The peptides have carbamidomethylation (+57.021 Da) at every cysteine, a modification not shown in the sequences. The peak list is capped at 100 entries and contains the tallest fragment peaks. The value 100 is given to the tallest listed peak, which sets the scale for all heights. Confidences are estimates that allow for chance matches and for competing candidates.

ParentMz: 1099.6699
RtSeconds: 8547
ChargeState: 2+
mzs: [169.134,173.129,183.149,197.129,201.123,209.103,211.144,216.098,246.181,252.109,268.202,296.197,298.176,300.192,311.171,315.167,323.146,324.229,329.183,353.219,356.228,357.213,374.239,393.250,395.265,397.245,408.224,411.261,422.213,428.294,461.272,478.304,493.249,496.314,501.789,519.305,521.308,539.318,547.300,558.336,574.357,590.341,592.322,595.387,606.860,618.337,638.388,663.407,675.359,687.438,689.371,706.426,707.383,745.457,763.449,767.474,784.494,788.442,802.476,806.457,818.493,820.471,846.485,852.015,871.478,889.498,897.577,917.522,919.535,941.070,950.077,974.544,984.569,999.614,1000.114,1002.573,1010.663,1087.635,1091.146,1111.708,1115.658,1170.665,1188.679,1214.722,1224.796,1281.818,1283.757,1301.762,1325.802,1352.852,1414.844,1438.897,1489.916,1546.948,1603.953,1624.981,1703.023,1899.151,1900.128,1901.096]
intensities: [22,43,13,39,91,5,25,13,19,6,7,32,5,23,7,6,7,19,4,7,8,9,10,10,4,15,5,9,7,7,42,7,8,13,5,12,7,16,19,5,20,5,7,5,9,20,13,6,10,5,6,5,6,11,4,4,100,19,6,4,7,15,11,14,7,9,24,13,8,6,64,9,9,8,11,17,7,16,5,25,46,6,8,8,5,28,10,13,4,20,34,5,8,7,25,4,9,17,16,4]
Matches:
1. TVVPVVGGHAGITIIPLLSQVK	firm
Modified residues: none; Molecular formula: C102H176N26O27; Precursor mass error: +2.5 ppm; Cleavages seen: 18 of 21; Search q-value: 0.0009; Source protein: Malate dehydrogenase, mitochondrial (mdh-2, O02640); Location: 196-217; Observed mass: 2197.325 Da
Peak labels:
ion	m/z
internal-VP-CO	169.134
a2	173.129
internal-IP-CO	183.149
internal-VP	197.129
b2	201.123
internal-HA	209.103
internal-IP	211.144
internal-SQ	216.098
y2	246.181
internal-GGH	252.109
internal-VVP	296.197
b3	300.192
internal-LSQ-H2O	311.171
internal-SQV	315.167
internal-GGHA	323.146
internal-IIP	324.229
internal-LSQ	329.183
internal-PVVG	353.219
y3-H2O	356.228
y3-NH3	357.213
y3	374.239
internal-VVPV	395.265
b4	397.245
internal-PLLS	411.261
y4	461.272
b5-H2O	478.304
b5	496.314
internal-PLLSQ	539.318
internal-PVVGGH	547.300
y5	574.357
b6	595.387
internal-PLLSQV	638.388
y6	687.438
y14++	745.457
y7-NH3	767.474
y7	784.494
y16++	802.476
a9	818.493
b9	846.485
y17++	852.015
y8	897.577
b10	917.522
y19-H2O++	941.070
y19++	950.077
b11	974.544
y20++	999.614
y20++ isotope	1000.114
y9	1010.663
b12	1087.635
precursor-NH3++	1091.146
y10	1111.708
b13-H2O	1170.665
b13	1188.679
y11	1224.796
y12	1281.818
b14-H2O	1283.757
b14	1301.762
y13	1352.852
b15	1414.844
y14	1489.916
y16	1603.953
b17	1624.981
y17	1703.023
y19	1899.151

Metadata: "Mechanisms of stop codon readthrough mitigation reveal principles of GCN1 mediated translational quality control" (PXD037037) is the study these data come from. The study covers Caenorhabditis elegans and Homo sapiens. Digestion protease: trypsin. Acquired on Q Exactive HF with HCD.